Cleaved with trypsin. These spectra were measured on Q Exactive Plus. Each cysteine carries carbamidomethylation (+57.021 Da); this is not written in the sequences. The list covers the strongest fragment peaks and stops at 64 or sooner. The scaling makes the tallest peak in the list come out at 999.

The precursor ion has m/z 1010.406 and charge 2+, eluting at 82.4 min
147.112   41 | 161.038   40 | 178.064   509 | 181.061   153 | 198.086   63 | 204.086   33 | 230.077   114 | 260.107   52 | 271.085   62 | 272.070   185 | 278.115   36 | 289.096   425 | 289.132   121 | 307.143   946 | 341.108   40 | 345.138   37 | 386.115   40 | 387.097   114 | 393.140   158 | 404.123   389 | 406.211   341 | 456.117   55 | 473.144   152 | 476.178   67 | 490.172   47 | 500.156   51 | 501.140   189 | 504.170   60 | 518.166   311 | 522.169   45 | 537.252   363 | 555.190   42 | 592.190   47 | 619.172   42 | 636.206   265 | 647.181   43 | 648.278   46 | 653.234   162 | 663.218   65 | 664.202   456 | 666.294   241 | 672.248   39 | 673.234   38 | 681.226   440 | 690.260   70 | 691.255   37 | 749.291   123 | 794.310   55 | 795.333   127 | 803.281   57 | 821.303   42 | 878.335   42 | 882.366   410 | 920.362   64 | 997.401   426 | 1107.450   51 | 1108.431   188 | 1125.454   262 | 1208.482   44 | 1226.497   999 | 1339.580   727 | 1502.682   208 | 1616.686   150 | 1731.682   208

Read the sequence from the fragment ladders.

The precursor ion (m/z 1010.406, charge 2+) has a neutral mass of 2018.797 Da.

Reading from the C-terminal end, the y series starts at water plus a proton (19.018):
y1 147.112: +128.094 = K
y2 307.143: +160.031 = C(+57.02)
y3 406.211: +99.068 = V
y4 537.252: +131.041 = M
y5 666.294: +129.042 = E
y6 795.333: +129.039 = E
y7 882.366: +87.033 = S
y8 997.401: +115.035 = D
y9 1125.454: +128.053 = Q
y10 1226.497: +101.043 = T
y11 1339.580: +113.083 = L/I
y13 1616.686: +277.106 = a gap that could be N + Y
Beyond the last y ion, up to the whole peptide (MH+): 403.12 = an unresolved gap

b fragments, read from the N-terminus, starting with one proton (1.007):
b2 289.096: +288.089 = a gap that could be C(+57.02) + Q
b3 404.123: +115.027 = D
b4 518.166: +114.043 = N
b5 681.226: +163.060 = Y
b6 794.310: +113.084 = L/I

Putting the steps together: [gap 288.089]DNYLTQDSEEMVCK. This is not a full sequence. Read L as L or I.

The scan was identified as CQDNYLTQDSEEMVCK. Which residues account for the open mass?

C(cam)Q weighs 288.089, for the gap of 288.089.
The whole peptide comes to 2018.802 Da, against 2018.797 measured.

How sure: secure
Fragment matches: 147.112 [y1+], 307.143 [y2+], 406.211 [y3+], 537.252 [y4+], 666.294 [y5+], 795.333 [y6+], 882.366 [y7+], 997.401 [y8+], 1125.454 [y9+], 1226.497 [y10+], 1339.580 [y11+], 1616.686 [y13+], 289.096 [b2+], 404.123 [b3+], 518.166 [b4+], 681.226 [b5+], 794.310 [b6+], 289.132 [y2-H2O+], 648.278 [y5-H2O+], 1107.450 [y9-H2O+], 1108.431 [y9-NH3+], 1208.482 [y10-H2O+], 271.085 [b2-H2O+], 272.070 [b2-NH3+], 386.115 [b3-H2O+], 387.097 [b3-NH3+], 500.156 [b4-H2O+], 501.140 [b4-NH3+], 663.218 [b5-H2O+], 664.202 [b5-NH3+], 878.335 [b7-NH3+], 490.172 [a4+], 653.234 [a5+], 230.077 [internal DN], 260.107 [internal VC], 278.115 [internal NY], 345.138 [internal TQD], 393.140 [internal DNY]